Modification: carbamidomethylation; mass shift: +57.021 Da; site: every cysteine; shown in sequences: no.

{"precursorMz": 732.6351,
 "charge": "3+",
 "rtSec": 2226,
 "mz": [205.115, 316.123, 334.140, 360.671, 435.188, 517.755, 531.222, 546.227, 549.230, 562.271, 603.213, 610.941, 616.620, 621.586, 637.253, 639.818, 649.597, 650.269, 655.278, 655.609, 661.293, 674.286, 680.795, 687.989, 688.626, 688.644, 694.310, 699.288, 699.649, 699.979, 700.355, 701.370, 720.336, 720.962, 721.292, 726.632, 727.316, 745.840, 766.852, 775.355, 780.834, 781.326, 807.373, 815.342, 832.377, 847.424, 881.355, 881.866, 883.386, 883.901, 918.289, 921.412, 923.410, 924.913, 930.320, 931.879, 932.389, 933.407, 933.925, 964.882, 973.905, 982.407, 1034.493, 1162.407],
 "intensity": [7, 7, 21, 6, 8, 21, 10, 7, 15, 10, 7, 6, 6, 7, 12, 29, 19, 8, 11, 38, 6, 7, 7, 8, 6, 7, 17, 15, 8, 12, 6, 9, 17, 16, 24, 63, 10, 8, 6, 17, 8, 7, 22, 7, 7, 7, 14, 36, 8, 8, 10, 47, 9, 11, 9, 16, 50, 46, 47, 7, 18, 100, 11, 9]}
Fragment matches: 562.271: y4, 720.336: y6, 360.671: y6^2, 807.373: y7, 921.412: y8, 1034.493: y9, 517.755: y9^2, 639.818: y11^2, 780.834: y13^2, 881.355: y15^2, 931.879: y16^2, 982.407: y17^2, 655.278: y17^3, 334.140: b3, 435.188: b4, 549.230: b5, 918.289: b8, 1162.407: b10, 775.355: y14-H3PO4^2, 815.342: y14-H2O^2, 832.377: y15-H3PO4^2, 933.407: y17-H3PO4^2, 973.905: y17-NH3^2, 531.222: b5-H2O, 699.979: p-H3PO4^3, 726.632: p-H2O^3
Top candidate: TMTTNSS(ph)DPFLNSGTYHSR (confidence 80%); else TMTTNS(ph)SDPFLNSGTYHSR (confidence 15%)
The fragments leave the site open.
From protein: Transcriptional coactivator YAP1 (YAP1, P46937) | Position in protein: 376-394 | Observed mass: 2194.883 Da

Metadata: Species sampled: Homo sapiens. Digestion was done with trypsin. For these measurements the instrument was autoflex.